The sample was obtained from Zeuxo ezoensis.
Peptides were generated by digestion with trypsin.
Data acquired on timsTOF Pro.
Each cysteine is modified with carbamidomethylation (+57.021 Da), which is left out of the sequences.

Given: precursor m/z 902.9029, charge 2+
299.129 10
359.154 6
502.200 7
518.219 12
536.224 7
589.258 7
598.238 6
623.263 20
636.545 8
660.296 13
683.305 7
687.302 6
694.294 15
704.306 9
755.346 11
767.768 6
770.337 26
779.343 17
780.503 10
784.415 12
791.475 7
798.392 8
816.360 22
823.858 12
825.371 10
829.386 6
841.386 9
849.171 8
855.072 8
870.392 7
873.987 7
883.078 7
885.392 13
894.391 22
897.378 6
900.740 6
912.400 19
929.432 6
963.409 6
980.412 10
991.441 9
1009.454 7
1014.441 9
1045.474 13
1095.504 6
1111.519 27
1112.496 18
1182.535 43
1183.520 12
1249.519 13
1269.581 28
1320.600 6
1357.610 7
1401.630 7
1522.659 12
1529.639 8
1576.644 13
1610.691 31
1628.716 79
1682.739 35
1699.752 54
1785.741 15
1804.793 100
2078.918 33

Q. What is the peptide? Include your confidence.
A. SASASAAHAASQAASSSNAAS - almost certain, 99%

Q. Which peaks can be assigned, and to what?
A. {"536.224": "y6", "623.263": "y7 +S", "694.294": "y8 +A", "980.412": "y11 +SQA", "1401.630": "y16", "823.858": "y19++ +SAS", "683.305": "b8", "825.371": "b10 +AA", "912.400": "b11 +S", "1111.519": "b13 +QA", "1182.535": "b14 +A", "1269.581": "b15 +S", "779.343": "b18++ +SSN", "1628.716": "b19 +A", "1699.752": "b20 +A", "518.219": "y6-H2O", "963.409": "y11-NH3", "299.129": "b4-H2O", "770.337": "b18-H2O++", "1610.691": "b19-H2O", "1682.739": "b20-NH3", "841.386": "b20-H2O++", "894.391": "prec-NH3++", "1804.793": "prec"}

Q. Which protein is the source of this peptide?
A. Fibroin 2A (A0A8K1SRZ6), residues 520 to 540.